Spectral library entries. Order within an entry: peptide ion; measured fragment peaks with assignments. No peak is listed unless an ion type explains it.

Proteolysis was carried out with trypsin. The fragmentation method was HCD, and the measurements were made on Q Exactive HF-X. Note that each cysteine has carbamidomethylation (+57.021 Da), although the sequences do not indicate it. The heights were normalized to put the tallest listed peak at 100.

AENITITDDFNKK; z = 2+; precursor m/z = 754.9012
147.115 -> 11 "y1"
173.095 -> 20 "a2"
200.142 -> 32 "internal NI-CO"
201.090 -> 35 "b2"
216.101 -> 12 "internal EN-CO"
228.138 -> 12 "internal NI"
244.097 -> 19 "internal EN"
315.135 -> 97 "b3"
329.187 -> 15 "internal NIT"
357.182 -> 19 "internal ENI"
400.225 -> 32 "a4"
428.219 -> 16 "b4"
511.259 -> 23 "b5-H2O"
529.267 -> 16 "b5"
536.328 -> 14 "y4"
651.356 -> 12 "y5"
654.853 -> 14 "y11++"
766.386 -> 14 "y6"
867.432 -> 58 "y7"
980.519 -> 42 "y8"
1081.568 -> 100 "y9"
1194.654 -> 12 "y10"
How sure: probable

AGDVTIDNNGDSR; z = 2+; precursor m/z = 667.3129
129.068 -> 15 "b2"
175.122 -> 13 "y1"
201.126 -> 10 "internal VT"
244.097 -> 91 "b3"
262.155 -> 41 "y2"
315.171 -> 43 "a4"
343.166 -> 13 "b4"
426.207 -> 13 "b5-H2O"
444.217 -> 13 "b5"
548.245 -> 9 "y5"
658.317 -> 16 "parent-H2O++"
662.294 -> 36 "y6"
777.320 -> 79 "y7"
890.413 -> 54 "y8"
991.457 -> 100 "y9"
How sure: secure

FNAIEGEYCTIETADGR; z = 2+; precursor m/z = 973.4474
120.083 -> 20 "immonium F"
157.136 -> 6 "internal AI-CO"
185.131 -> 6 "internal AI"
186.091 -> 4 "internal NA"
215.142 -> 4 "internal TI"
232.144 -> 30 "y2"
243.137 -> 4 "internal IE"
245.096 -> 5 "b2-NH3"
262.122 -> 59 "b2"
299.176 -> 6 "internal NAI"
333.161 -> 100 "b3"
347.174 -> 8 "y3"
418.208 -> 8 "y4"
418.253 -> 9 "a4"
428.222 -> 5 "internal NAIE"
446.247 -> 11 "b4"
519.261 -> 20 "y5"
648.304 -> 23 "y6"
761.384 -> 12 "y7"
862.439 -> 15 "y8"
1022.471 -> 27 "y9"
1185.536 -> 33 "y10"
1314.582 -> 9 "y11"
1371.605 -> 48 "y12"
1482.649 -> 6 "y13-H2O"
1483.625 -> 4 "y13-NH3"
1500.651 -> 46 "y13"
1613.732 -> 8 "y14"
1684.783 -> 3 "y15"
How sure: secure

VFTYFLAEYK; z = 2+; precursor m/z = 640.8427
120.083 -> 100 "immonium F"
129.104 -> 31 "y1-H2O"
130.088 -> 18 "y1-NH3"
136.078 -> 61 "immonium Y"
147.115 -> 29 "y1"
219.152 -> 70 "a2"
247.148 -> 36 "b2"
310.180 -> 25 "y2"
510.270 -> 21 "y4"
623.336 -> 23 "y5"
770.421 -> 29 "y6"
933.484 -> 20 "y7"
971.517 -> 29 "b8"
1034.529 -> 34 "y8"
How sure: secure